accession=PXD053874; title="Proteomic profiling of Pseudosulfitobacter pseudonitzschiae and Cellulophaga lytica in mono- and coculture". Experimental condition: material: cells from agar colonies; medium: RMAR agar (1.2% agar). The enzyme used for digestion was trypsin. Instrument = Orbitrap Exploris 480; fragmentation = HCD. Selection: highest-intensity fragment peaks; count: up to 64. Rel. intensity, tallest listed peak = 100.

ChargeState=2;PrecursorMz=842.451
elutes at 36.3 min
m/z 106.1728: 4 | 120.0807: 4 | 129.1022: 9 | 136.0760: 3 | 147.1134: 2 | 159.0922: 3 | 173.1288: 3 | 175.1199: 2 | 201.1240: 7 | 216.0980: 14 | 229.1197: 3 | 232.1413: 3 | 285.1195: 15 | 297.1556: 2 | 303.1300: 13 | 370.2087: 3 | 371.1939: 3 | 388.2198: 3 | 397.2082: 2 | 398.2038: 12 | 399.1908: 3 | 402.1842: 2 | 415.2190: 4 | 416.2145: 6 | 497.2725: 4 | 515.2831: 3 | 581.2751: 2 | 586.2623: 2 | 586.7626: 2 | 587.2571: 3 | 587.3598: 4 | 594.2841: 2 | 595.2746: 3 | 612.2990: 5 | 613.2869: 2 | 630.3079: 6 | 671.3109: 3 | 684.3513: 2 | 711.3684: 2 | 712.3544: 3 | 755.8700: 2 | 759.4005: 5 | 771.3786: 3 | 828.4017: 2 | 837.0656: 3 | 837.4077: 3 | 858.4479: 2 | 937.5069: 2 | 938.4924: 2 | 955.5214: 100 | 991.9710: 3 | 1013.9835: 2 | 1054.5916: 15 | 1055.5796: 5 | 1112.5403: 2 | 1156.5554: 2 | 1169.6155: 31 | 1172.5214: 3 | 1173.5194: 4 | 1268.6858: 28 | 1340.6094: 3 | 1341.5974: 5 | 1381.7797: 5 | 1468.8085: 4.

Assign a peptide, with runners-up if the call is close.
TNSIVDVPVGDELLGR
Confidence: 99%

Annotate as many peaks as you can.
| m/z | ion |
|---|---|
| 955.5214 | y9 |
| 1169.6155 | y11 |
| 1268.6858 | y12 |
| 285.1195 | b3-H2O |
| 1054.5916 | y10 |
| 216.0980 | b2 |
| 303.1300 | b3 |
| 398.2038 | b4-H2O |
| 201.1240 | internal SI |
| 630.3079 | b6 |
| 416.2145 | b4 |
| 1381.7797 | y13 |
| 759.4005 | y7 |
| 612.2990 | b6-H2O |
| 497.2725 | b5-H2O |
| 415.2190 | internal SIVD |
| 1468.8085 | y14 |
| 712.3544 | b7-NH3 |
| 173.1288 | internal SI-CO |
| 388.2198 | a4 |
| 232.1413 | y2 |
| 399.1908 | b4-NH3 |
| 515.2831 | b5 |
| 711.3684 | b7-H2O |
| 175.1199 | y1 |
| 613.2869 | b6-NH3 |
| 937.5069 | y9-H2O |
| 938.4924 | y9-NH3 |

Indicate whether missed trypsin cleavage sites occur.
No site was missed.